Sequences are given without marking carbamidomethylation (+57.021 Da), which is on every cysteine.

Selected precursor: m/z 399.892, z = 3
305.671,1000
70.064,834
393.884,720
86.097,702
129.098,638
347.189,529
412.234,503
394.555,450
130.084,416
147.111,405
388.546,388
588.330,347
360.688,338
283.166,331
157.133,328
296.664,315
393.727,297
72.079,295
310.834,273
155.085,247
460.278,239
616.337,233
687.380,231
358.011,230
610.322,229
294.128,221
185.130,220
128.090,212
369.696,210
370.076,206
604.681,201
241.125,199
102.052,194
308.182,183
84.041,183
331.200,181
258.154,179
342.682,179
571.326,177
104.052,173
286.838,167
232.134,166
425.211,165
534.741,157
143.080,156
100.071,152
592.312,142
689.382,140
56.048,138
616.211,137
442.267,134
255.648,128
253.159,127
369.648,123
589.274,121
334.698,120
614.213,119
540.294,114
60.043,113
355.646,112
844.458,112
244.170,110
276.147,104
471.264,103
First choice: TGRPPTKTDPK (0.90)
Elemental formula: C51H88N16O17; Bond coverage: 5 of 10; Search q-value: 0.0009; Precursor neutral mass: 1196.654 Da
Ions assigned: immonium P at 70.064; y1-NH3 at 130.084; y1 at 147.111; y2 at 244.170; b6-H2O^2+ at 296.664; b6^2+ at 305.671; int. TKT at 331.200; y7^2+ at 393.727; p-H2O^3+ at 393.884; b4 at 412.234; y10-NH3^2+ at 540.294; y5 at 588.330; b6-H2O at 592.312; b6 at 610.322; y6 at 689.382

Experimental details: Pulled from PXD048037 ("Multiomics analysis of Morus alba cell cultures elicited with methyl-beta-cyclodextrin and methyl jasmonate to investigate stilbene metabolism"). The material is from Morus alba. Recorded for this sample: material: suspension culture cells; extract: total protein, phenol extraction, tryptic digest. The peptides come from proteins digested with trypsin. Data were collected with CID fragmentation on 6550 iFunnel Q-TOF LC/MS.